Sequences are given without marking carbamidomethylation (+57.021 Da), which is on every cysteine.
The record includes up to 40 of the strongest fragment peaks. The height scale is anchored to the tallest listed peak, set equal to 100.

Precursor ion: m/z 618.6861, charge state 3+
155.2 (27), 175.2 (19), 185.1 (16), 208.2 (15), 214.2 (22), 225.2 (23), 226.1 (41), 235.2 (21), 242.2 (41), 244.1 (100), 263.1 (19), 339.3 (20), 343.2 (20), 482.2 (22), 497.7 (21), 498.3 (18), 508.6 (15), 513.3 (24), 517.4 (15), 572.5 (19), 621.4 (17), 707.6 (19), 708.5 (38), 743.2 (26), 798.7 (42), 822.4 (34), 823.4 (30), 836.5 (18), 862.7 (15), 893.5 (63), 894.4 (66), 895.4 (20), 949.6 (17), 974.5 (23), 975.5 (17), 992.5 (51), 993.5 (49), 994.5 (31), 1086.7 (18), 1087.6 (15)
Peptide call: LQQAAQQHIQQQLLAK(+8)
How sure: secure, 99%
Bond coverage: 10 of 15; Source protein: G patch domain-containing protein 8 (GPATCH8, Q9UKJ3); Stretches of unproven order: L1-Q2, A5-Q7, Q11-L13
Fragment ions: b2 (242.2), y2 (226.1), y6 (708.5), y1 (155.2), y13^2+ (743.2), b2-17 (225.2), a2 (214.2), y3 (339.3), y12^2+ (707.6), y9 (1086.7), y7 (836.5), y8 (949.6), y2-18 (208.2), y9 iso1 (1087.6)

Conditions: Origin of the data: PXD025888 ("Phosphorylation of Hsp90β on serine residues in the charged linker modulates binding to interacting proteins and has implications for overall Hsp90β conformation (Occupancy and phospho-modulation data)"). The origin of the sample is Homo sapiens. The data come from Orbitrap Fusion. Low-resolution MS/MS; allow 0.5 m/z on fragment masses.